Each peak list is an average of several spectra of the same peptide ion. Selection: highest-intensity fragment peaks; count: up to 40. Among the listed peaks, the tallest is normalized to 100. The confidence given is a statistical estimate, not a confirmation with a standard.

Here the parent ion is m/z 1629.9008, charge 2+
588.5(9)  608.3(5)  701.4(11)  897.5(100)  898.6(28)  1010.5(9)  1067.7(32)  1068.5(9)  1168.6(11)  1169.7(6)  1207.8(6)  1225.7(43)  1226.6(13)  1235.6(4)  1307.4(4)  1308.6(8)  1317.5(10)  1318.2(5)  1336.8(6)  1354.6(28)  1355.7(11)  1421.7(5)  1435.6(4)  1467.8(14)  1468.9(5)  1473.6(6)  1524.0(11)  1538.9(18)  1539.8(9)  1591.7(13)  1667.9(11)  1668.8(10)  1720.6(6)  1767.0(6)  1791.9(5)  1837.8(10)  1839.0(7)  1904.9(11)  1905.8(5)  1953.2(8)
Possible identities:
1) IVTGVGVPQITAVADAVEALEGTGIPVIADGGIR [0.99]
Modified residues: none | Elemental formula: C144H244N38O47 | Calculated mass: 3257.7871 Da
Labelled peaks: y6 = 588.5, b7-H2O = 608.3, y7 = 701.4, y9 = 897.5, y9 M+1 = 898.6, y10 = 1010.5, y11 = 1067.7, y11 M+1 = 1068.5, y12 = 1168.6, y12 M+1 = 1169.7, y13 = 1225.7, y13 M+1 = 1226.6, b13 = 1235.6, y27++ = 1317.5, y14-H2O = 1336.8, y14 = 1354.6, y14 M+1 = 1355.7, b15 = 1421.7, y15 = 1467.8, y15 M+1 = 1468.9, y31++ = 1473.6, y32++ = 1524.0, y16 = 1538.9, y16 M+1 = 1539.8, b17 = 1591.7, y17 = 1667.9, y17 M+1 = 1668.8, y18 = 1767.0, b19 = 1791.9, y19 = 1837.8, y19 M+1 = 1839.0, b20 = 1904.9, b20 M+1 = 1905.8, y20 = 1953.2

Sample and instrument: In terms of species, the sample is from Escherichia coli. These are CID spectra. Expect fragment mass errors of up to 0.5 m/z.